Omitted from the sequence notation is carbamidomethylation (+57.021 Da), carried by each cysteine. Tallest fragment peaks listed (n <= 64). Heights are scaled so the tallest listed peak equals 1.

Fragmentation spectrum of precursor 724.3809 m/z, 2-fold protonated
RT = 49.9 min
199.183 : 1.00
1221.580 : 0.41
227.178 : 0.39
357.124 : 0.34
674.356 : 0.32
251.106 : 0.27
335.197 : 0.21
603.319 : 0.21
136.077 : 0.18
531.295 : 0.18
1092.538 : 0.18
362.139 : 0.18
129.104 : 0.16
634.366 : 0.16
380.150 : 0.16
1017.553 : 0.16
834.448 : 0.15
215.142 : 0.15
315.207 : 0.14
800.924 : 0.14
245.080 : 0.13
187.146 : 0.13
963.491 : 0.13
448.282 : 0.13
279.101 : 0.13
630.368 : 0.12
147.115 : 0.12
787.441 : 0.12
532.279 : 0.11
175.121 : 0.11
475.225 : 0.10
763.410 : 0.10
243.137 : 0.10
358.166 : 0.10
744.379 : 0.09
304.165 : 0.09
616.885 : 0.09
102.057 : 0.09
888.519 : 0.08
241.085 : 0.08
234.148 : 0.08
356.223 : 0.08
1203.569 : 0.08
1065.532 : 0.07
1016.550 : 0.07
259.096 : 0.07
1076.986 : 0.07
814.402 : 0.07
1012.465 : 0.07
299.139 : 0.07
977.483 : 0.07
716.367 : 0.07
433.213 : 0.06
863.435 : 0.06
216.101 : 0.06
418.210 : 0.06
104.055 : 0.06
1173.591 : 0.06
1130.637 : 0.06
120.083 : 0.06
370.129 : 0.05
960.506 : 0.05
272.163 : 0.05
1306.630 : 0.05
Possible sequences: {"LIEEEAEWITSK": "99%"}
Mods: none
Formula: C65H102N14O23
Bond coverage: 10 of 11
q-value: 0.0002
Observed mass: 1446.747 Da
Ions assigned:
mz,ion
199.18,a2
1221.58,y10
227.18,b2
335.20,y3
1092.54,y9
129.10,y1-H2O
634.37,y5
834.45,y7
963.49,y8
448.28,y4
147.12,y1
763.41,y6
102.06,imm. E
234.15,y2
356.22,b3
1203.57,y10-H2O
814.40,b7

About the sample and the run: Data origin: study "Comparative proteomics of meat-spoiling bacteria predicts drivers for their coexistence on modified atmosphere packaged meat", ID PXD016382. Sample conditions: material: bacterial cells; medium: meat simulation medium; time: exponential growth phase. The peptides result from digestion with trypsin. The instrument in this experiment was Q Exactive HF-X; ions were fragmented by HCD.